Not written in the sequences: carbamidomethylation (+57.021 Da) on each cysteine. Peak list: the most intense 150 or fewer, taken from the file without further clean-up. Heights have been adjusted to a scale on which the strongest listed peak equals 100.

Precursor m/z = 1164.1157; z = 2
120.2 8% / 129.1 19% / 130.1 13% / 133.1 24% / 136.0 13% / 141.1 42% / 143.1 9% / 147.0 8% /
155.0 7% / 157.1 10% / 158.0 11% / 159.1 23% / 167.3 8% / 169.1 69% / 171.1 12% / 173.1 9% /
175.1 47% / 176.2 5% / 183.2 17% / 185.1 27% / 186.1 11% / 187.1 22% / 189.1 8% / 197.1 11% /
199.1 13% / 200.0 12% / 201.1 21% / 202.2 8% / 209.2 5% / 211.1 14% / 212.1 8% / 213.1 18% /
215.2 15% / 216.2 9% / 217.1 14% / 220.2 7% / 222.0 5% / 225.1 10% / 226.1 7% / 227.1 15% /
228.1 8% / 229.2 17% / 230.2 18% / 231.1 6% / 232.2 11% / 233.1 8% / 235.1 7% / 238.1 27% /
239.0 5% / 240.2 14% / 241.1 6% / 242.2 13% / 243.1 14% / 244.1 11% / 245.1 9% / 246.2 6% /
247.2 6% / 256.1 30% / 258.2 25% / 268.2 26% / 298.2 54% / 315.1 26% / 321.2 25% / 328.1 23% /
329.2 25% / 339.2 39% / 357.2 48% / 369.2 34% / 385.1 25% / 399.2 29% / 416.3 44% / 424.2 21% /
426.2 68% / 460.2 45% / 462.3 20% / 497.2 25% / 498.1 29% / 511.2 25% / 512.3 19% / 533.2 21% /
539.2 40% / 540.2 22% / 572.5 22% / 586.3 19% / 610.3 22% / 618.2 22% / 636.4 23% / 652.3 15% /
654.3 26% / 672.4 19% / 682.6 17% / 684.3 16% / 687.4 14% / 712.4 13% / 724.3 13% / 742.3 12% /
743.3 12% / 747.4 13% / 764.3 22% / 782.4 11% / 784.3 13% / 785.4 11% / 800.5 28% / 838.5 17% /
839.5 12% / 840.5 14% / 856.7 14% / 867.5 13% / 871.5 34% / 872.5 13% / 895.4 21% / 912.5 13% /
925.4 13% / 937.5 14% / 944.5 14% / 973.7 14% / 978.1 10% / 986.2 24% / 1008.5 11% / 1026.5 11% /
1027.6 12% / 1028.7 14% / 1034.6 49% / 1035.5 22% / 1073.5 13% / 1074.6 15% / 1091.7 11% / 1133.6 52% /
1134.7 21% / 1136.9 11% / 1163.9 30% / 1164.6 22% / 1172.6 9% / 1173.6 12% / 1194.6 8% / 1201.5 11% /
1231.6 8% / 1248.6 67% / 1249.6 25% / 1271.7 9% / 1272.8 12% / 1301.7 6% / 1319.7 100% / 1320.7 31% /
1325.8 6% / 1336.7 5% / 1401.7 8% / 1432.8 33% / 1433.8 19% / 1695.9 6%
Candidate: APSTPAEQILADVYAQVLGVER (secure)
Mods: none | Bonds covered: 16 of 21 | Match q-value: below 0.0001 | Protein: Linear gramicidin synthetase subunit D (mps2, Q3L891) | Position in protein: 533-554
Ions assigned:
mz,ion
175.1,y1
460.2,y4
672.4,y6
800.5,y7
871.5,y8
1034.6,y9
1133.6,y10
1248.6,y11
1319.7,y12
1432.8,y13
937.5,y17(2+)
986.2,y18(2+)
169.1,b2
256.1,b3
357.2,b4
654.3,b7
782.4,b8
895.4,b9
1008.5,b10
1194.6,b12
157.1,y1-H2O
1231.6,y11-NH3
1301.7,y12-H2O
238.1,b3-H2O
339.2,b4-H2O
636.4,b7-H2O
764.3,b8-H2O
141.1,a2
329.2,a4
426.2,a5
497.2,a6
867.5,a9
136.0,Y immonium
872.5,y8 iso1
1035.5,y9 iso1
1134.7,y10 iso1
1249.6,y11 iso1
1320.7,y12 iso1
1433.8,y13 iso1

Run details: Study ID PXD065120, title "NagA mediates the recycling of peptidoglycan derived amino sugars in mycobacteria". The specimen is from Mycolicibacterium smegmatis. The proteins underwent trypsin digestion. Recorded on Orbitrap Fusion. Low-resolution MS/MS; allow 0.5 m/z on fragment masses.